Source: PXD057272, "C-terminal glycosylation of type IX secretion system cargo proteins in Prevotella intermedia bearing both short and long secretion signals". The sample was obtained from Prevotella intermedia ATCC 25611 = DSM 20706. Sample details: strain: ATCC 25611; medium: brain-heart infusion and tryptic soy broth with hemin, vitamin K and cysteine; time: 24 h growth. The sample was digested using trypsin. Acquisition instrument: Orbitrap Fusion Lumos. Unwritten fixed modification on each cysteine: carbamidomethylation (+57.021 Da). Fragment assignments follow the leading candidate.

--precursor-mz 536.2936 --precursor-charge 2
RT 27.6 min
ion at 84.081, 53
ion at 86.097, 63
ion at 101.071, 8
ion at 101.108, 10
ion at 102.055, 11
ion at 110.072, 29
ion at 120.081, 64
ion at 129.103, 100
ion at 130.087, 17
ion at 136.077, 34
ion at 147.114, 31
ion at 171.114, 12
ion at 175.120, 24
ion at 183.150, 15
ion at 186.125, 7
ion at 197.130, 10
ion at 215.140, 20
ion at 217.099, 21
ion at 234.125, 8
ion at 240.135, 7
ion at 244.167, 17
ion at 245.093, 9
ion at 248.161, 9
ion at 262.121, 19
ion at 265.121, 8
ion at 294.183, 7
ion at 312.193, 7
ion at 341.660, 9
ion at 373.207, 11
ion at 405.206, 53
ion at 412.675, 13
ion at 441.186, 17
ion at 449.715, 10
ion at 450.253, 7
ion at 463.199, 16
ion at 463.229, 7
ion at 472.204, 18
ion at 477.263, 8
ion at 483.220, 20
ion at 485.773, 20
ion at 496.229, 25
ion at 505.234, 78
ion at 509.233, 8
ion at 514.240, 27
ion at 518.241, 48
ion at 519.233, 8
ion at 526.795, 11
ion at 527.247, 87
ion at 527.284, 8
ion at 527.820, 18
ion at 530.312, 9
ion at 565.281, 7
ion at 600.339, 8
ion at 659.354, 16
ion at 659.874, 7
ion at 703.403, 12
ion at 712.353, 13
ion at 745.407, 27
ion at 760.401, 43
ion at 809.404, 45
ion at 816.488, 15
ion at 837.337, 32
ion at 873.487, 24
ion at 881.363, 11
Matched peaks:
86.10,imm. L/I
101.07,imm. Q
102.06,imm. E
171.11,a2
175.12,y1
294.18,b3-H2O
312.19,b3
477.26,y8-NH3++
485.77,y8++
530.31,y4
659.35,y5
760.40,y6
873.49,y7
Sequence: TPLTEQLNR
Conf.: 0.99
Modified residues: none
Backbone bonds with an ion: 6 of 8
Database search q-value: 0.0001
Measured neutral mass: 1070.573 Da
Likely co-fragmented peptide: FNPFDM[+15.9949]KR, 2+, precursor 535.76. Ions: b2 262.12, y3 450.25, y4 565.28, y5 712.35, y6 809.40